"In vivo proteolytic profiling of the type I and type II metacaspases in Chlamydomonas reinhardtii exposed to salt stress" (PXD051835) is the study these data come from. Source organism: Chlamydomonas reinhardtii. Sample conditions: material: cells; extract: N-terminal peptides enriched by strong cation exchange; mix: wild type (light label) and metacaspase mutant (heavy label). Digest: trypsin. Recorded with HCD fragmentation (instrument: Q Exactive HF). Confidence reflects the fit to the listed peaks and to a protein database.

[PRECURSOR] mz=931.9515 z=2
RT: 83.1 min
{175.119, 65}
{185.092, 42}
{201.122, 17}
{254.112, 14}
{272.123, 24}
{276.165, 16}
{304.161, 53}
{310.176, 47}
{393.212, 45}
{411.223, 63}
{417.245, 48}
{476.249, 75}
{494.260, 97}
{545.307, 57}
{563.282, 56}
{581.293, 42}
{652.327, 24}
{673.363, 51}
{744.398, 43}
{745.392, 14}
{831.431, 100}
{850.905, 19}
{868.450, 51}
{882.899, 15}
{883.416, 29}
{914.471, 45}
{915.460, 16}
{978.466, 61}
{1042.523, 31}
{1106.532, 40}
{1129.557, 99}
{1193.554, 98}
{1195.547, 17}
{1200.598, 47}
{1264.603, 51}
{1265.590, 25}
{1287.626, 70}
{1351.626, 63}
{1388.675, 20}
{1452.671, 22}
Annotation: y1 +R at 175.119, y2 +E at 304.161, y3 +L at 417.245, y4 +Q at 545.307, y5 +Q at 673.363, y6 +A at 744.398, y7 +S at 831.431, y8 +M[Oxidation] at 978.466, y9 +Q at 1106.532, y10 +S at 1193.554, y11 +A at 1264.603, y12 +S at 1351.626, y13 +T at 1452.671, b3 +[Gln->pyro-Glu]-QVV at 310.176, b4 +T at 411.223, y8-CH4SO at 914.471, y9-CH4SO at 1042.523, y10-CH4SO at 1129.557, y11-CH4SO at 1200.598, y12-CH4SO at 1287.626, y13-CH4SO at 1388.675, b4-H2O at 393.212, b5-H2O at 494.260, b6-H2O at 581.293, b7-H2O at 652.327, int. VT at 201.122
Suggested sequence: [Gln->pyro-Glu]-QVVTTSASQM[Oxidation]SAQQLER
Confidence: 99%
PTMs: cyclisation to pyroglutamate on the N-terminus and oxidation on M10 | Explained intensity: 77% | Bond coverage: 14 of 16 | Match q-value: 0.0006